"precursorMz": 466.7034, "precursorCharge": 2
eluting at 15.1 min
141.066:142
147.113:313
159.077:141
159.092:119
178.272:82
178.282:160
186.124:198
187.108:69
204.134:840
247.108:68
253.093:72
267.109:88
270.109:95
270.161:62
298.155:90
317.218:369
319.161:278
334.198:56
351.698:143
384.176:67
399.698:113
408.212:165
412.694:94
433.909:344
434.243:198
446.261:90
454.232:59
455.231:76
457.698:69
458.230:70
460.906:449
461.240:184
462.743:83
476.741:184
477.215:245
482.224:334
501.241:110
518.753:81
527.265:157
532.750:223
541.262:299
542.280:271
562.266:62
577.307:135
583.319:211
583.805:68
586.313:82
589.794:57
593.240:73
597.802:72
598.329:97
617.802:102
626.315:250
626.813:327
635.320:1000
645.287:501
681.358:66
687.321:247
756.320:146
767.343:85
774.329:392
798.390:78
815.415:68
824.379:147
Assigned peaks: b2-H2O+ 141.066, y1+ 147.113, b2+ 159.077, y2-H2O+ 186.124, y2-NH3+ 187.108, y2+ 204.134, b3-H2O+ 270.109, y3+ 319.161, p-H2O++ 457.698, y4+ 482.224, y5+ 645.287, y6-H2O+ 756.320, y6+ 774.329
Candidate peptides:
1. GTEYYDGK [firm]
Mods: none; Calculated mass: 931.3923 Da; Precursor error: -0.1 ppm; Matched intensity: 30%; Cleavages seen: 6 of 7; Neutral mass: 931.392 Da
Looks chimeric with: KWQRTDHELGK [z=3] - y3+ 317.218, y4+ 446.261, y5+ 583.319, b6+ 815.415

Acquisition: Organisms in this study: Homo sapiens and Mus musculus. Sample conditions: genotype: JMJD5 catalytically dead mutant. Protein digestion was performed with trypsin. Acquisition: HCD on Orbitrap Fusion Lumos.